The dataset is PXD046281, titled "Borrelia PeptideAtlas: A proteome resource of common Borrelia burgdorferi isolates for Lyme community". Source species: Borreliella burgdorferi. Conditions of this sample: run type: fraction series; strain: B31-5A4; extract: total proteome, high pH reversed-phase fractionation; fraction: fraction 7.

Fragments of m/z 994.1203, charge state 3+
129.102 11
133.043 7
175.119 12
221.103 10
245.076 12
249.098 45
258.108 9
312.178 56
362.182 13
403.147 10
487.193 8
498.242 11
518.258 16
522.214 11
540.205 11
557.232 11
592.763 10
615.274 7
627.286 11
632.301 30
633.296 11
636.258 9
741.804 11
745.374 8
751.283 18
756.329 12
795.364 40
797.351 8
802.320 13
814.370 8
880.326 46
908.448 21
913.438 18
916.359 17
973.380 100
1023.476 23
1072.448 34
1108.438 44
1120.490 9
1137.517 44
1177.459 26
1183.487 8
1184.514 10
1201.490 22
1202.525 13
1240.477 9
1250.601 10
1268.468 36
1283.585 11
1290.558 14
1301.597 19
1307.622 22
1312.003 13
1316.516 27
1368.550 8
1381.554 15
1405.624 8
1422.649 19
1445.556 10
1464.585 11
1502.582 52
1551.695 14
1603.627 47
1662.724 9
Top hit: NN(deam)NNVKEVSDSVQEDGLNDLYNNQEK [50%]; or NNN(deam)NVKEVSDSVQEDGLNDLYNNQEK [20%]; or NNNN(deam)VKEVSDSVQEDGLNDLYNNQEK [15%]; or N(deam)NNNVKEVSDSVQEDGLNDLYNNQEK [15%]
Peak assignments (best match):
| m/z | ion |
|---|---|
| 129.102 | y1-H2O |
| 518.258 | y4 |
| 540.205 | b5-NH3 |
| 557.232 | b5 |
| 592.763 | b11-H2O++ |
| 615.274 | y5-NH3 |
| 632.301 | y5 |
| 633.296 | y5 isotope |
| 795.364 | y6 |
| 797.351 | b7-NH3 |
| 814.370 | b7 |
| 908.448 | y7 |
| 913.438 | b8 |
| 1023.476 | y8 |
| 1120.490 | y9-NH3 |
| 1137.517 | y9 |
| 1184.514 | b11-H2O |
| 1202.525 | b11 |
| 1250.601 | y10 |
| 1283.585 | b12-H2O |
| 1301.597 | b12 |
| 1307.622 | y11 |
| 1405.624 | y12-NH3 |
| 1422.649 | y12 |
| 1551.695 | y13 |
| 1662.724 | y14-NH3 |